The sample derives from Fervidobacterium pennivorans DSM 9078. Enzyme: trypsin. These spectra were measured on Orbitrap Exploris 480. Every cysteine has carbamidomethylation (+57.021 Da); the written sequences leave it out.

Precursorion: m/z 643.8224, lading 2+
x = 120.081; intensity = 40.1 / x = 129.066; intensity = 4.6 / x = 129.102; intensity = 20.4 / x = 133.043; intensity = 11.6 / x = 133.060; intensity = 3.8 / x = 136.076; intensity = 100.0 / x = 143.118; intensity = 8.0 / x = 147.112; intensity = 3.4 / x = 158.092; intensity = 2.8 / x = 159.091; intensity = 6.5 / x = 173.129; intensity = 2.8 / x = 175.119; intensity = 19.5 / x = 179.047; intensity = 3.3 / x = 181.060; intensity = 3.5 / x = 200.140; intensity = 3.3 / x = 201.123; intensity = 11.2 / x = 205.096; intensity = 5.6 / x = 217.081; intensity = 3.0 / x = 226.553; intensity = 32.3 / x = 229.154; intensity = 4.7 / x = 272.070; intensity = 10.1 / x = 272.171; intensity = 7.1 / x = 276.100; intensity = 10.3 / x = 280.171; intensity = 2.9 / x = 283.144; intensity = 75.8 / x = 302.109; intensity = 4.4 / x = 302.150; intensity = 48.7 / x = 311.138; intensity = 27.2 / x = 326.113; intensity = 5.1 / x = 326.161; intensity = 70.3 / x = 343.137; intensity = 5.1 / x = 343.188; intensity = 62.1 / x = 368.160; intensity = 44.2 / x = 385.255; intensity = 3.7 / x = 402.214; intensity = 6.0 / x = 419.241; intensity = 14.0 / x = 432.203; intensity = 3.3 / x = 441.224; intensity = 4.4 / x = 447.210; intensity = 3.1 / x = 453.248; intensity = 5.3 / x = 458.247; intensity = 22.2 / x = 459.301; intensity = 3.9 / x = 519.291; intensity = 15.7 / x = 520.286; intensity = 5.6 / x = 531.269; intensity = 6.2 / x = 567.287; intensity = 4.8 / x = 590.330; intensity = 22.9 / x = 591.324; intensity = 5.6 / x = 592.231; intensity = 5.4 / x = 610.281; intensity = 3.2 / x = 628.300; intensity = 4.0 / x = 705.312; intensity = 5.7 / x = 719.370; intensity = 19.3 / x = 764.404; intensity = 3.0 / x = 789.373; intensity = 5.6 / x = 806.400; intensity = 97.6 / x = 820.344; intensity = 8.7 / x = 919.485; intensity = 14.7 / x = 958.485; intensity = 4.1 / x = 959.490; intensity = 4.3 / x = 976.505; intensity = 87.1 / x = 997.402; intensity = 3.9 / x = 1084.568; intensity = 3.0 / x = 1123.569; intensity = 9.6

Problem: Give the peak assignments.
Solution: y1+ +R = 175.119; y5+ = 519.291; y6+ +A = 590.330; y7+ +Q(deam) = 719.370; y8+ +S = 806.400; y9+ +I = 919.485; y10+ +G = 976.505; y11+ +F = 1123.569; b2+ +YF = 311.138; b3+ +G = 368.160; y1-NH3+ = 158.092; y8-NH3+ = 789.373; y10-H2O+ = 958.485; y10-NH3+ = 959.490; a2+ = 283.144; int. AG = 129.066; int. IS-CO = 173.129; int. IS = 201.123; int. FG = 205.096; int. SQ(deam) = 217.081; imm F = 120.081; imm Y = 136.076

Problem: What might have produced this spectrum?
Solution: YFGISQ(deam)AGSTVR
Match probability: 0.99

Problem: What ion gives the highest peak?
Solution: m/z 136.076 is labelled imm Y, which refers to the immonium ion of tyrosine.

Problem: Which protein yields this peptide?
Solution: Permease (Ferpe_0594, H9UB31), residues 7 to 18.

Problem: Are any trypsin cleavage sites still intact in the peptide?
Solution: None.

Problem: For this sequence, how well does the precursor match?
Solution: Expected m/z 643.8224; deviation 0.0 ppm.